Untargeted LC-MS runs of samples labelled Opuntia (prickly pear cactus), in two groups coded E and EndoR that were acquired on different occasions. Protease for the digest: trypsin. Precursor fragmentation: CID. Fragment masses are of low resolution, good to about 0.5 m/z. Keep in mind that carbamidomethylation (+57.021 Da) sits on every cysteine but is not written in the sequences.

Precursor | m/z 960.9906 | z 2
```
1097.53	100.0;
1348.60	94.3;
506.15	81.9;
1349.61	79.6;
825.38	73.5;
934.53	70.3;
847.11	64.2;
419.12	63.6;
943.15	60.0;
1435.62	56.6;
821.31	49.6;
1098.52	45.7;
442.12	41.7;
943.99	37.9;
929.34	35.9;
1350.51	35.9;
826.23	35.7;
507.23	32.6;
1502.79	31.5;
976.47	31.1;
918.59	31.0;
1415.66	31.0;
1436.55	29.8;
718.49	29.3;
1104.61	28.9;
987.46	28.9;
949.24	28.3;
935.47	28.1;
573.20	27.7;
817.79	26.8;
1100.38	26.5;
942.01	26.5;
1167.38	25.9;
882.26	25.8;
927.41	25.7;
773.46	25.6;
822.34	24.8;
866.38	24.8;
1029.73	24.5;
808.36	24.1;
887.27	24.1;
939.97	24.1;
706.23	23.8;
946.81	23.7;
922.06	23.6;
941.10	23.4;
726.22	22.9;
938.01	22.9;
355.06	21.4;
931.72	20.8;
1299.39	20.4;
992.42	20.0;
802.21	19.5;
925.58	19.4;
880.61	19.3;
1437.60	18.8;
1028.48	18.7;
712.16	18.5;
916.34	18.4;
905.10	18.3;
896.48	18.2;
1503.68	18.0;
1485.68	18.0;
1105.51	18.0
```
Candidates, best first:
#1 SALDVSPFGLIDSLSPM(+15.99)R 0.99
Modifications: oxidation on M17 | Theoretical neutral mass: 1919.9663 Da | Precursor error: +0.2 ppm | Share of listed intensity explained: 45% | Bonds covered: 9 of 17 | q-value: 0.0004 | Observed mass: 1919.967 Da | Residues the ladder does not order: S1-L3, D4-V5, P7-F8, G9-L10, S13-L14, P16-R18
Fragment ions: 419.12 (y(3)); 506.15 (y(4)); 507.23 (y(4) M+1); 573.20 (b(6)); 706.23 (y(6)); 718.49 (y(13)^2); 821.31 (y(7)); 822.34 (y(7) M+1); 825.38 (y(15)^2); 916.34 (y(8)-H2O); 934.53 (y(8)); 935.47 (y(8) M+1); 987.46 (b(10)); 1100.38 (b(11)); 1104.61 (y(10)); 1105.51 (y(10) M+1); 1348.60 (y(12)); 1349.61 (y(12) M+1); 1415.66 (b(14)); 1435.62 (y(13)); 1436.55 (y(13) M+1); 1502.79 (b(15)); 1503.68 (b(15) M+1)